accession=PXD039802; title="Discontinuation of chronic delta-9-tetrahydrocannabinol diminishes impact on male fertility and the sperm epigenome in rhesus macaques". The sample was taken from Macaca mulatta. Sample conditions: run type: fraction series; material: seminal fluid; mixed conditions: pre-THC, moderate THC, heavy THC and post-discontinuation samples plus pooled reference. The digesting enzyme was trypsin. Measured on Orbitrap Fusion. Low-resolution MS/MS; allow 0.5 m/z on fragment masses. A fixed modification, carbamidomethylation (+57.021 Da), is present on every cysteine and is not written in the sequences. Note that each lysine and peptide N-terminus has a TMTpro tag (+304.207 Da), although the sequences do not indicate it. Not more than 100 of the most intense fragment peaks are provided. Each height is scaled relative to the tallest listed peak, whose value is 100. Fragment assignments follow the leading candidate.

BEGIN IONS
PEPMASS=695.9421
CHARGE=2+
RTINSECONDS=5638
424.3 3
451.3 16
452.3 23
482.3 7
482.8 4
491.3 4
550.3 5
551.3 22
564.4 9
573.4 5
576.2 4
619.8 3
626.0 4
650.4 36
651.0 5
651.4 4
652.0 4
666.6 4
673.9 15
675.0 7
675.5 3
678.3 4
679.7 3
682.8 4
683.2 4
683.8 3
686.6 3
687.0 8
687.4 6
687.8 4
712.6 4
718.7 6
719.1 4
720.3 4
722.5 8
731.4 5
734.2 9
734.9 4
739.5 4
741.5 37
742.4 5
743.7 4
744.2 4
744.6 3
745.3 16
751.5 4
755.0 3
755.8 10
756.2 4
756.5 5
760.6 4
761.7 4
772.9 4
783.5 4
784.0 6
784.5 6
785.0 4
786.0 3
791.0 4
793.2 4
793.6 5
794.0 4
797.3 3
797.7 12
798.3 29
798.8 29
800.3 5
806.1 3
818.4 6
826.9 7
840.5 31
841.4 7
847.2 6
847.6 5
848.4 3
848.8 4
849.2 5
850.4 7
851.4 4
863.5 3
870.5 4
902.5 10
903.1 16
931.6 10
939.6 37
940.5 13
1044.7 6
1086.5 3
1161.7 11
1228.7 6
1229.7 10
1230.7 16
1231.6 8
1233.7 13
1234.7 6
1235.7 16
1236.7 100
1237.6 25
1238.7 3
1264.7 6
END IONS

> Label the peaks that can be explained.
y5+ 573.4
y7+ 741.5
y8+ 840.5
y9+ 939.6
b1+ 452.3
b2+ 551.3
b3+ 650.4
b5+ 818.4
b6+ 931.6
b7+ 1044.7
a1+ 424.3
precursor-H2O++ 687.0
y7+ 13C 742.4
y8+ 13C 841.4
y9+ 13C 940.5

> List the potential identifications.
{"FVVPALITAR": "98%"}

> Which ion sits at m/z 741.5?
The signal at m/z 741.5 is annotated y7+: the last 7 residues (PALITAR), charge 1+.

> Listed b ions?
b1, b2, b3, b5, b6 and b7.